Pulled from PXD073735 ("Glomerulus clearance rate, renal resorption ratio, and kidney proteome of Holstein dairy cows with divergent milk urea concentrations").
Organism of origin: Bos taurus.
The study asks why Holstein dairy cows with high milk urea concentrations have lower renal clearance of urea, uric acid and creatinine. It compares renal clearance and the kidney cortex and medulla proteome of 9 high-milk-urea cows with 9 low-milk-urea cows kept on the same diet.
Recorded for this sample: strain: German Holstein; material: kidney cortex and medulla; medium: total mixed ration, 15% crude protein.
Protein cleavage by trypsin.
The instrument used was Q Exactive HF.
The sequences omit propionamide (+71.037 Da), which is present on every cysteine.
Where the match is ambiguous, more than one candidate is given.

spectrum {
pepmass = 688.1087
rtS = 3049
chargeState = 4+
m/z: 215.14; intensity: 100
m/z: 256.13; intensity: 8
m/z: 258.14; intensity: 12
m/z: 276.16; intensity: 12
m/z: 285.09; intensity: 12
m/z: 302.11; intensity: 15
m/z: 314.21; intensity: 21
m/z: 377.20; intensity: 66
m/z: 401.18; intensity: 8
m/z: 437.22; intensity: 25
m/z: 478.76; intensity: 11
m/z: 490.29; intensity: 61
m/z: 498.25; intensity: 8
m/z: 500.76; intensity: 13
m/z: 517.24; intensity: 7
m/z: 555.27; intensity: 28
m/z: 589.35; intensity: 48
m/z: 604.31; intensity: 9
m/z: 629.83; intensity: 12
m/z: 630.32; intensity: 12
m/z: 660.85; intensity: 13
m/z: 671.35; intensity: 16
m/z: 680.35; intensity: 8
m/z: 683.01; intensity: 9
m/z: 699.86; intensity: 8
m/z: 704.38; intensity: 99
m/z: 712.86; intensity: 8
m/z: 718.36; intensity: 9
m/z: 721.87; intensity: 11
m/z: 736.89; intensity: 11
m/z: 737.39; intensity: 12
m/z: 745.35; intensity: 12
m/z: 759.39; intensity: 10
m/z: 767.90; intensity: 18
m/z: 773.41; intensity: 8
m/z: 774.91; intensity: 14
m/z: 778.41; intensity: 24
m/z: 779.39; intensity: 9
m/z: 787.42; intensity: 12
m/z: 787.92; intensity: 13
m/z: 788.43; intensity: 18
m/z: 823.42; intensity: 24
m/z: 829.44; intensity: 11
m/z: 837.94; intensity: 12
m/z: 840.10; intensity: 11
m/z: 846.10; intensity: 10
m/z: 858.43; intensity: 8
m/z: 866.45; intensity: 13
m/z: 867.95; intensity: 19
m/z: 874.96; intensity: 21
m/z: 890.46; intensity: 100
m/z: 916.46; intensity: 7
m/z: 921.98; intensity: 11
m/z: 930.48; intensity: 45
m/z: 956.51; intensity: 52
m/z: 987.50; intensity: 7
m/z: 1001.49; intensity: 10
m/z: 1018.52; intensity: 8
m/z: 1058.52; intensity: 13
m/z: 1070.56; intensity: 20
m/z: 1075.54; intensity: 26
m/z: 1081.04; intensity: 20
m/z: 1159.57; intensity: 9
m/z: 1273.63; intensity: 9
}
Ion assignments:
* 276.16 = y2
* 377.20 = y3
* 490.29 = y4
* 589.35 = y5
* 704.38 = y6
* 890.46 = y7
* 1018.52 = y8
* 1075.54 = y9
* 215.14 = b2
* 314.21 = b3
* 736.89 = b13²⁺
* 787.42 = b14²⁺
* 837.94 = b15²⁺
* 866.45 = b16²⁺
* 930.48 = b17²⁺
* 1081.04 = b19²⁺
* 258.14 = y2-H2O
* 437.22 = y7-NH3²⁺
* 1001.49 = y8-NH3
* 500.76 = y8-H2O²⁺
* 1058.52 = y9-NH3
* 778.41 = b14-H2O²⁺
* 921.98 = b17-NH3²⁺
* 302.11 = internal-WD
* 401.18 = internal-WDV
* 737.39 = b13²⁺+i
* 787.92 = b14²⁺+i
* 788.43 = b14²⁺+2i
Rank 1: TIVSSVNKRPDFQTTGQWDVITEK
Assignment confidence: very high
Mods: none
Formula: C121H193N33O40
Precursor mass error: -0.9 ppm
Intensity explained: 64%
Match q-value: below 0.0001
Protein match: Flavin-containing monooxygenase 3 (FMO3, Q8HYJ9)
Position in protein: 108-131
Protein's organism: Bos taurus
Measured neutral mass: 2748.406 Da
Order taken from the database: T1-I2, S4-Q13, E23-K24